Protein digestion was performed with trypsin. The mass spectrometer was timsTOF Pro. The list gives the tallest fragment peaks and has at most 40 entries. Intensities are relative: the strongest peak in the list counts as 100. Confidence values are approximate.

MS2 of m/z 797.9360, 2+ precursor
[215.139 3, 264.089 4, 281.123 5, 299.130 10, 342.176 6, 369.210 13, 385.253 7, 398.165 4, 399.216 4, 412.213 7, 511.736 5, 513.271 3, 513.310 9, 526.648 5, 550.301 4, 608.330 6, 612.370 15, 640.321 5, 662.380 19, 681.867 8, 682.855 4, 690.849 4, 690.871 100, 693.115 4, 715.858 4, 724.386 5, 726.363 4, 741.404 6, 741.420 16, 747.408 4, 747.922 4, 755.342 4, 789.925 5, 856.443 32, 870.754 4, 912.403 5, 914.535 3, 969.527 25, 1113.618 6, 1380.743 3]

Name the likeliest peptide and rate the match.
TIPSNLLDEVQLPR
Confidence: very strong, 99%

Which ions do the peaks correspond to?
[(215.14, "b2"), (281.12, "int(PSN-H2O)"), (299.13, "int(PSN)"), (385.25, "y3"), (399.22, "b4"), (412.21, "int(IPSN)"), (513.27, "b5"), (513.31, "y4"), (608.33, "b6-H2O"), (612.37, "y5"), (640.32, "int(PSNLLD)"), (681.87, "y12-H2O^2+"), (690.87, "y12^2+"), (724.39, "y6-NH3"), (741.42, "y6"), (747.41, "y13^2+"), (856.44, "y7"), (969.53, "y8"), (1380.74, "y12")]

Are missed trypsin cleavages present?
No, none.

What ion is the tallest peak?
The peak at m/z 690.871 is assigned to y12^2+, which represents the last 12 residues (PSNLLDEVQLPR), charge 2+.

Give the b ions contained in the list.
b2, b4 and b5.